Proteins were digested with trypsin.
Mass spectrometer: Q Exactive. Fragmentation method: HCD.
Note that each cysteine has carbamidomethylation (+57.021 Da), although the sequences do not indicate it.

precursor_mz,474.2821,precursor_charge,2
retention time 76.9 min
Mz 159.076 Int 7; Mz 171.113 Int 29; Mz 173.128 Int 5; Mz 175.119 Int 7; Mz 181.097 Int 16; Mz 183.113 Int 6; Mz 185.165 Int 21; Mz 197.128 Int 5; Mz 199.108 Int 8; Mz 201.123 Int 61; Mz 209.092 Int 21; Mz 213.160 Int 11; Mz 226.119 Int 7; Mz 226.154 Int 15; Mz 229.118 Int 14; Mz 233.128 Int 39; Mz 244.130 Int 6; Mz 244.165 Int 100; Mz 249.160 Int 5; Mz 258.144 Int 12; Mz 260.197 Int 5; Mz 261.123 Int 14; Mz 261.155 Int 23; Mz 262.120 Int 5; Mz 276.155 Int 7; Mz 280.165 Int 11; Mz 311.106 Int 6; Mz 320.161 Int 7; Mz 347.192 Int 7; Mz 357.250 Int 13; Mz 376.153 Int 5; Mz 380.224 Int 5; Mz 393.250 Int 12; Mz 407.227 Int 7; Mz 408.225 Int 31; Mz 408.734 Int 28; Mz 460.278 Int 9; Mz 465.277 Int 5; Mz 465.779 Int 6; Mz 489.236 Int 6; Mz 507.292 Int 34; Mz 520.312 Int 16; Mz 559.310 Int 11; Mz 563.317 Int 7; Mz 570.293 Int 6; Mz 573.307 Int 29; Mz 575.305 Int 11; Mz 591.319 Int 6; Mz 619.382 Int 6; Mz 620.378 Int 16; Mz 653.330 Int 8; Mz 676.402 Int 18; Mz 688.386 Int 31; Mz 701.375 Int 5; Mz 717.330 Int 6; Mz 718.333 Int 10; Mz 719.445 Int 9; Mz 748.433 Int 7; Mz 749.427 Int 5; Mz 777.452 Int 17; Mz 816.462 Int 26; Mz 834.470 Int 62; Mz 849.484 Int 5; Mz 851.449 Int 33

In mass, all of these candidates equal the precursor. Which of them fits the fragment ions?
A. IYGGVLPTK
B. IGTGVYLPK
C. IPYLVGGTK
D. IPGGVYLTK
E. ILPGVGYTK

B, IGTGVYLPK. Matched b and y ions per candidate: 1 for A, 9 for B, 1 for C, 1 for D and 1 for E.

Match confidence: 99%
Assigned peaks: {"y2": 244.165, "y3": 357.250, "y4": 520.312, "y5": 619.382, "y6": 676.402, "y7": 777.452, "y8": 834.470, "b2": 171.113, "b6": 591.319, "y2-18": 226.154, "y7-18(2+)": 380.224, "y8-18": 816.462, "y8-18(2+)": 408.734, "b6-18": 573.307, "a6": 563.317, "precursor-18(2+)": 465.277, "internal TGV": 258.144, "internal GVY": 320.161, "precursor-18(2+)+i": 465.779}